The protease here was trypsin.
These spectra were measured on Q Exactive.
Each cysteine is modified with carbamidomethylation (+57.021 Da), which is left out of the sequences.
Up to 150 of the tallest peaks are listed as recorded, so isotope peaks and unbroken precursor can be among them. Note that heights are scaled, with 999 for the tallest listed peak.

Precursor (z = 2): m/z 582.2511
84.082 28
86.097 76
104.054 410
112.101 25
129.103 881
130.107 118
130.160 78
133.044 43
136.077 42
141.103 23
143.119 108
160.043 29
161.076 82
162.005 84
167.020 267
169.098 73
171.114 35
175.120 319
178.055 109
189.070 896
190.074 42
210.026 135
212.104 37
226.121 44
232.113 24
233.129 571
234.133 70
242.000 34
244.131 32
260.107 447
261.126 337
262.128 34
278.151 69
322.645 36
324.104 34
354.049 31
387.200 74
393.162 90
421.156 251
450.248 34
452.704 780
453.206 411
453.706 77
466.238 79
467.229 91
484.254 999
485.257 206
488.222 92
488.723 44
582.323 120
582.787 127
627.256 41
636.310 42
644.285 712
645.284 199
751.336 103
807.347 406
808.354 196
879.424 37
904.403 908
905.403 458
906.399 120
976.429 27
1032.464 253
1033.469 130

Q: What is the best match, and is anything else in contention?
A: MGAPYCPPDR
Posterior probability: 0.99

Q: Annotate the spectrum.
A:
104.054,imm M
133.044,imm C(cam)
136.077,imm Y
141.103,AP-CO internal
161.076,a2
169.098,AP internal
175.120,y1
189.070,b2
190.074,b2 M+1
226.121,GAP internal
232.113,a3
233.129,PY-CO internal
234.133,PY-CO internal M+1
260.107,b3
261.126,PY internal
262.128,PY internal M+1
322.645,y5^2+
324.104,YC internal
387.200,y3
421.156,PYC internal
452.704,y7^2+
453.206,y7^2+ M+1
453.706,y7^2+ M+2
466.238,y4-H2O
467.229,y4-NH3
484.254,y4
485.257,y4 M+1
488.222,y8^2+
488.723,y8^2+ M+1
627.256,y5-NH3
644.285,y5
645.284,y5 M+1
807.347,y6
808.354,y6 M+1
904.403,y7
905.403,y7 M+1
906.399,y7 M+2
1032.464,y9
1033.469,y9 M+1

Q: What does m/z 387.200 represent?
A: The peak at m/z 387.200 is the ion y3, which here means the last 3 residues (PDR), charge 1+.

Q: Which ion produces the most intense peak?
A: mz=484.254; ion=y4; description=the last 4 residues (PPDR), charge 1+

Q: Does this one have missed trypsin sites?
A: It has none.

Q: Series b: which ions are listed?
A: b2 and b3.